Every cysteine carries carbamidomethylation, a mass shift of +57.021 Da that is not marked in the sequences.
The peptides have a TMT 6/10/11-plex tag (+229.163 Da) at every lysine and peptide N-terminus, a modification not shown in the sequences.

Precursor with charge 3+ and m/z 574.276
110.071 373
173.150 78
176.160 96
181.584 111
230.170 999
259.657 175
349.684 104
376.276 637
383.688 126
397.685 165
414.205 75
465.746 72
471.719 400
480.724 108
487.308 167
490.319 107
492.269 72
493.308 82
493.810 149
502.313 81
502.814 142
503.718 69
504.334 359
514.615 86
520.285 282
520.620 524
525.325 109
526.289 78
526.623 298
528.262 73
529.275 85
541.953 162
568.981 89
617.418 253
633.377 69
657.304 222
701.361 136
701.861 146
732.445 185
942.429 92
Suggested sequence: RCM(ox)S(ph)EDIQK
Reliability: almost certain
Modifications: oxidation on M3 and phosphorylation on S4 | Monoisotopic mass: 1719.8091 Da | Explained intensity: 36% | Cleavages seen: 4 of 8 | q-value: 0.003 | Species: Plasmodium falciparum | Neutral mass: 1719.806 Da | Residues whose order the peaks leave open: R1-E5
Labelled peaks: 230.170 (cleaved tag), 376.276 (y1), 504.334 (y2), 617.418 (y3), 732.445 (y4), 487.308 (y2-NH3), 529.275 (b2-NH3), 503.718 (b6-H3PO4++)

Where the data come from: The specimen is from Plasmodium falciparum 3D7. Sample details: strain: 3D7 DiCre PP7-HA:loxP; material: schizonts (saponin-lysed parasite pellet); medium: RPMI 1640 with Albumax II in human erythrocytes; extract: SMOAC phosphopeptide enrichment, basic reversed-phase fractionation; tmt channels: vehicle (DMSO) vs rapamycin-induced PP7 disruption, 5 each; fraction: fraction 4. The enzyme used for digestion was trypsin. The measurements used Orbitrap Eclipse as the mass spectrometer and HCD for fragmentation.